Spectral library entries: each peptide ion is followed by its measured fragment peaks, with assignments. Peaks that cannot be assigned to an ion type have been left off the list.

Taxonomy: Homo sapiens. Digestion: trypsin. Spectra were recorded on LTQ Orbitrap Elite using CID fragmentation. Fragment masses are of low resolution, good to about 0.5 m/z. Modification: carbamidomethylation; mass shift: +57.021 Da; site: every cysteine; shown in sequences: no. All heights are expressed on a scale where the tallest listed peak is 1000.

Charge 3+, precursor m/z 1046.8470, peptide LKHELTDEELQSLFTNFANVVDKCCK
1259.9[1000] <y21++>, 1240.4[682] <y10>, 1449.3[658] <y24++>, 1272.9[535] <b22++>
1316.1[429] <y22++>, 1380.9[411] <y23++>, 1455.6[385] <y12>, 595.3[255] <y4>
1180.6[241] <a10>, 1337.6[240] <y11-NH3>, 1208.6[231] <b10>, 901.9[221] <y15++>
1093.3[207] <y9>, 1142.5[199] <y19-H2O++>, 577.3[182] <y4-H2O>, 1009.4[177] <y25+++>
Probability: 99%

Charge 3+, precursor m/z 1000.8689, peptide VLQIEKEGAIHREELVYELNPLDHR
1210.1[1000] <y20++>, 1183.0[854] <b20++>, 1386.2[806] <y23-NH3++ or y23-H2O++>, 864.5[686] <y7>
752.4[669] <b13++>, 1125.7[656] <b19++>, 1156.7[654] <y9>, 1146.0[505] <y19++>
1069.6[501] <b18++>, 1274.4[479] <y21++>, 1414.2[475] <b24++>, 923.4[425] <b16++>
968.6[416] <b9>, 1081.7[403] <b10>, 312.2[396] <y2>, 865.5[346] <y7 M+1>
1157.7[341] <y9 M+1>, 1395.0[317] <y23++>, 1231.1[261] <b21++>, 840.5[250] <b7>
1265.2[228] <y21-H2O++>, 751.6[219] <y6>, 1082.6[212] <b10 M+1>, 1237.7[188] <y10-H2O>
Probability: 99%

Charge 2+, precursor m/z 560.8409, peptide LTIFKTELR
646.4[1000] <y5>, 793.5[848] <y6>, 518.3[738] <y4>, 453.9[723] <y7++>
794.5[525] <y6 M+1>, 906.6[464] <y7>, 504.2[446] <y8++>, 288.3[402] <y2>
647.5[246] <y5 M+1>, 310.2[244] <b3-H2O>, 397.5[161] <y6++>, 215.2[138] <b2>
907.6[137] <y7 M+1>, 519.3[134] <y4 M+1>, 417.4[119] <y3 or b7++>, 323.8[116] <y5++>
300.2[99] <a3>, 475.3[90] <b4>, 197.1[80] <b2-H2O>, 575.4[73] <a5>
447.3[70] <a4>, 704.4[65] <b6>
Probability: 99%